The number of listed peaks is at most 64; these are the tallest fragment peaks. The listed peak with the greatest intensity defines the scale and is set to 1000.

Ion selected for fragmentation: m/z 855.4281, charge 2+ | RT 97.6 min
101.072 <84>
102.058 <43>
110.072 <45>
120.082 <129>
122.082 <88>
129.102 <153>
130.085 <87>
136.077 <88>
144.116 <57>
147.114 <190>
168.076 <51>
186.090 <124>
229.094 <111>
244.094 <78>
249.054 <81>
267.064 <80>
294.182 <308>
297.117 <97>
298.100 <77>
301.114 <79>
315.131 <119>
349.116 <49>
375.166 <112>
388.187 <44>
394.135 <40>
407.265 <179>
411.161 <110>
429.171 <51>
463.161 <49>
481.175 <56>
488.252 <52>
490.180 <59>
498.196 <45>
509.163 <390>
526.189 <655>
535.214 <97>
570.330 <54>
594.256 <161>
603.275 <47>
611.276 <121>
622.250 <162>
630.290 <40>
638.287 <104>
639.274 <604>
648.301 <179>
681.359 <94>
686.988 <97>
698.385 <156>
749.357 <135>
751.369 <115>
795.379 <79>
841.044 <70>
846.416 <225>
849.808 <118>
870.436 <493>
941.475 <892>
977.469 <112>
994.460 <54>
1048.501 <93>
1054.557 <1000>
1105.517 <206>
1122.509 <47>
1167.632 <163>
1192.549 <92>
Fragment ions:
m/z 147.114: y1 +K
m/z 294.182: y2 +F
m/z 407.265: y3 +L
m/z 570.330: y4 +Y
m/z 698.385: y5 +Q
m/z 870.436: y7 +GD
m/z 941.475: y8 +A
m/z 1054.557: y9 +L
m/z 1167.632: y10 +I
m/z 186.090: b2 +QG
m/z 315.131: b3 +E
m/z 429.171: b4 +N
m/z 129.102: y1-H2O
m/z 130.085: y1-NH3
m/z 681.359: y5-NH3
m/z 168.076: b2-H2O
m/z 297.117: b3-H2O
m/z 298.100: b3-NH3
m/z 411.161: b4-H2O
m/z 526.189: b5-NH3
m/z 638.287: b6-H2O
m/z 639.274: b6-NH3
m/z 751.369: b7-H2O
m/z 994.460: b10-H2O
m/z 1122.509: b11-H2O
m/z 101.072: a1
m/z 846.416: precursor-H2O^2
m/z 229.094: int(NN)
m/z 244.094: int(EN)
m/z 301.114: int(GEN)
m/z 120.082: immonium F
m/z 136.077: immonium Y
Proposed sequence: QGENNILAGDQYLFK
P(correct): 99%
Also possible: nothing close
Modified residues: none; Formula: C76H116N20O25; Protein match: Major vault protein (GSPATT00028751001, A0BGP9); Residues: 139-153; Organism: Paramecium tetraurelia

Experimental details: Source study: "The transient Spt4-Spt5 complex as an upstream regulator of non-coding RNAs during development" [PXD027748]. The sample under study is from Paramecium tetraurelia. Conditions of this sample: material: whole-cell extract; time: beginning of sexual cycle (meiosis); medium: WGP medium, then starved; extract: anti-FLAG immunoprecipitate. Digestion: trypsin. Note that the instrument was Q Exactive.